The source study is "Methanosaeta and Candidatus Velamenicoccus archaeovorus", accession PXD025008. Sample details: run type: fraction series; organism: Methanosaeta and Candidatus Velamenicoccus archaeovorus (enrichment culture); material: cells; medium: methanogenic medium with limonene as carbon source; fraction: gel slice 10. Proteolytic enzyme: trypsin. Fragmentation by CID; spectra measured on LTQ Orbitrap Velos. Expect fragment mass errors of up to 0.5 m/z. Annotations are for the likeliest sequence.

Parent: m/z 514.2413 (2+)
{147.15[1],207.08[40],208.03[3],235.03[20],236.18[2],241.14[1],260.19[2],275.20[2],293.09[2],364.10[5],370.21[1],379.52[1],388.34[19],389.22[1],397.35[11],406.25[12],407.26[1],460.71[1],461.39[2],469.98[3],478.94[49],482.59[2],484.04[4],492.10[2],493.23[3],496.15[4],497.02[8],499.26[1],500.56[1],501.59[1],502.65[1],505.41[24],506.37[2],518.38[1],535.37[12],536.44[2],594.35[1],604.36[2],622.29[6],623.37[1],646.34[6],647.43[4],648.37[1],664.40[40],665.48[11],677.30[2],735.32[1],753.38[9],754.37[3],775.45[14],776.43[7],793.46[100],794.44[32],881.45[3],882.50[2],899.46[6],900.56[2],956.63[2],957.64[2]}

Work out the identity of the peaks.
mz,ion
275.20,y2
406.25,y3
535.37,y4
664.40,y5
793.46,y6
397.35,y6(2+)
956.63,y7
478.94,y7(2+)
235.03,b2
364.10,b3
493.23,b4
622.29,b5
753.38,b6
881.45,b7
388.34,y3-H2O
646.34,y5-H2O
775.45,y6-H2O
207.08,a2
505.41,prec-H2O(2+)
389.22,y3-H2O isotope
407.26,y3 isotope
536.44,y4 isotope
623.37,b5 isotope
665.48,y5 isotope
754.37,b6 isotope
794.44,y6 isotope
882.50,b7 isotope

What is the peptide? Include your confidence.
AYEEEMKK, 99%

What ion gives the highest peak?
The signal at m/z 793.46 corresponds to y6, namely the last 6 residues (EEEMKK), charge 1+.

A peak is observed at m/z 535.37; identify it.
The ion y4 gives the peak at m/z 535.37; it corresponds to the last 4 residues (EMKK), charge 1+.

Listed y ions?
y2, y3, y4, y5, y6 and y7.

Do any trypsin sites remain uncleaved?
Number missed: 1, directly after K7.